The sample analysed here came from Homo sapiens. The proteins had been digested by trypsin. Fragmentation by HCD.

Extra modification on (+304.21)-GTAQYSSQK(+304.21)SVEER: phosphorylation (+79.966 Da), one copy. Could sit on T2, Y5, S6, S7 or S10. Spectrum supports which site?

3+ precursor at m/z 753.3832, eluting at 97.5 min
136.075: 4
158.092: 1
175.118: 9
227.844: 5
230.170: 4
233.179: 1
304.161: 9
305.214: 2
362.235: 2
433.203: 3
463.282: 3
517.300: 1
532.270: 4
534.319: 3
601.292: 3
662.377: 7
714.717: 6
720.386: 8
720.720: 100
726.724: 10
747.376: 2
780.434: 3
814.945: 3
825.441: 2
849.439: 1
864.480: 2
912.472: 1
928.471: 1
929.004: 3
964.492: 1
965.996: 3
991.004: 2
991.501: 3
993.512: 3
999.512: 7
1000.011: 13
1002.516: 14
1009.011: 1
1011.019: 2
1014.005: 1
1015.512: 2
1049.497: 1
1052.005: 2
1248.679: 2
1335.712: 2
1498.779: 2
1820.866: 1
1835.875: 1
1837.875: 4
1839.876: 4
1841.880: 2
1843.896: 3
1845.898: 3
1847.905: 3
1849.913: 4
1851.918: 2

(+304.21)-GTAQYSSQK(+304.21)S(+79.97)VEER, modified at S10. A modification at S10 accounts for b9(2+) at 780.434 and b7 at 999.512, whereas one at S7 does not. The fragment evidence, b9(2+) at 780.434, b6 at 912.472 and b7 at 999.512, agrees with S10 but not with S6. b9(2+) at 780.434, b5 at 825.441 and b7 at 999.512 can be matched with the modification on S10, but not with it on Y5.

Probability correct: 0.99
Matched peaks: immonium Y at 136.075, y1-NH3 at 158.092, y1 at 175.118, y2 at 304.161, whole tag at 305.214, b1 at 362.235, y3 at 433.203, b2 at 463.282, y6-H3PO4(2+) at 517.300, y4 at 532.270, b3 at 534.319, y5-H3PO4 at 601.292, b4 at 662.377, precursor-H3PO4(3+) at 720.720, precursor-H2O(3+) at 747.376, b9(2+) at 780.434, b10-H3PO4(2+) at 814.945, b5 at 825.441, y12-H3PO4(2+) at 849.439, b11-H3PO4(2+) at 864.480, b6 at 912.472, b12-H3PO4(2+) at 929.004, b7 at 999.512, y8-H3PO4 at 1248.679, y9-H3PO4 at 1335.712, y10-H3PO4 at 1498.779